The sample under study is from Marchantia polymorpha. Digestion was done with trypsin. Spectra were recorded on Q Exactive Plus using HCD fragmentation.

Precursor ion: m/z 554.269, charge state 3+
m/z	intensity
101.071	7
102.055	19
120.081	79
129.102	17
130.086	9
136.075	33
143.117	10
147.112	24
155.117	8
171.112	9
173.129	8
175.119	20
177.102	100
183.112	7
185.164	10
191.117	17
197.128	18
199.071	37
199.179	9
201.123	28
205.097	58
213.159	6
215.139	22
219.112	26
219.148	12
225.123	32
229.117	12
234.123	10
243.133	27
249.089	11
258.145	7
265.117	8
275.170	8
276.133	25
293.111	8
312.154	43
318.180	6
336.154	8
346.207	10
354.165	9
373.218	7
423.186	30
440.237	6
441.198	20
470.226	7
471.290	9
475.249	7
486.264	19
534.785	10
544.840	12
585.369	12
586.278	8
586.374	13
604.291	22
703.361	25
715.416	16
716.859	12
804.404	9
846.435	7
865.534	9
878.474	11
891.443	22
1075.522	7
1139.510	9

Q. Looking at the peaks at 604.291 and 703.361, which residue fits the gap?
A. Between the peaks lies a gap of 99.070, matching valine (V), for which the residue mass is 99.068.

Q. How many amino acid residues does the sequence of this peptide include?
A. Peptide length = 15 residues.

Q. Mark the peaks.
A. 147.112 is y1 +K; 275.170 is y2 +Q; 346.207 is y3 +A; 475.249 is y4 +E; 604.291 is y5 +E; 703.361 is y6 +V; 804.404 is y7 +T; 891.443 is y8 +S; 1139.510 is y10 +TM[Oxidation]; 205.097 is b2 +GF; 276.133 is b3 +A; 129.102 is y1-H2O; 130.086 is y1-NH3; 258.145 is y2-NH3; 586.278 is y5-H2O; 1075.522 is y10-CH4SO; 177.102 is a2; 318.180 is int. AFV; 101.071 is immonium Q; 102.055 is immonium E; 120.081 is immonium F

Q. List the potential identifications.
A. GFAFVTM[Oxidation]STVEEAQK, confident, 99%